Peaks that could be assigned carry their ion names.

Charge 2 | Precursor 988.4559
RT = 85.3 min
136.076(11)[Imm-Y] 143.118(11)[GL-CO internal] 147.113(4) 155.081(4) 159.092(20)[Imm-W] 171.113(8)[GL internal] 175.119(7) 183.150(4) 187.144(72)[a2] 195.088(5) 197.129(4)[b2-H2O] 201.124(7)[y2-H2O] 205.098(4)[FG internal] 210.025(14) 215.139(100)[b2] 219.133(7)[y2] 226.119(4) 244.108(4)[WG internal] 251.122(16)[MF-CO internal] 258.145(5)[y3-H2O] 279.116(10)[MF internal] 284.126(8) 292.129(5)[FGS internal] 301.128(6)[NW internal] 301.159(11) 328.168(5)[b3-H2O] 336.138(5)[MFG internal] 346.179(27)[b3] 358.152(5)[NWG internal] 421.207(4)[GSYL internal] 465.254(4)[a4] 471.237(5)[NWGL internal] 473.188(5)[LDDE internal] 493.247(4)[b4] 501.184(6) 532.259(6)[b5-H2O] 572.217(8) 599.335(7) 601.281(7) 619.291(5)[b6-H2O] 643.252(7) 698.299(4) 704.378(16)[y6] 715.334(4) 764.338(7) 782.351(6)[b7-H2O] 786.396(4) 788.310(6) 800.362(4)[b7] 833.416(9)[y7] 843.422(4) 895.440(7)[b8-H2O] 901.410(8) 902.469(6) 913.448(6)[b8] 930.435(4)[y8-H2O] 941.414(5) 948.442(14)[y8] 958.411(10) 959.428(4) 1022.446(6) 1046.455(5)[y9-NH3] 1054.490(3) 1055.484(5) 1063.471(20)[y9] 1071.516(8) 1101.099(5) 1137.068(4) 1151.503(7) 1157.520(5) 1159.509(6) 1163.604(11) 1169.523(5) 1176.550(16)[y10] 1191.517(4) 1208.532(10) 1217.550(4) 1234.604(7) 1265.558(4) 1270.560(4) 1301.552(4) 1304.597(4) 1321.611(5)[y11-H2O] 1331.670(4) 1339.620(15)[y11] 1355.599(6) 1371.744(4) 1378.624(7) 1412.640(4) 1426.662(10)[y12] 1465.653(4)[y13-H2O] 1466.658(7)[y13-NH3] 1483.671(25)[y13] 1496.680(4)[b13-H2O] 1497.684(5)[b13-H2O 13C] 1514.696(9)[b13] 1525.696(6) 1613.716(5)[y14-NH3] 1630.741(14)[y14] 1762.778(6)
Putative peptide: TLMFGSYLDDEKNWGLS
Reliability: 99%
Alternative assignments: none close
Molecular formula: C89H130N20O29S; Calculated monoisotopic mass: 1974.9033 Da; Precursor mass error: -3.1 ppm; Intensity explained: 66%; Backbone bonds with an ion: 12 of 16; Source protein: Alpha-1-acid glycoprotein 2 (ORM2, P19652); Taxon: Homo sapiens; Order not fixed by the main ion series: T1-L2, K12-N13, W14-G15, L16-S17

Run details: Species: Homo sapiens. Sample conditions: material: lung tissue; clinical group: lung adenocarcinoma tumor; method: nanoLC-MS/MS, Q Exactive Plus, data-dependent, label-free. Method used for fragmentation: HCD.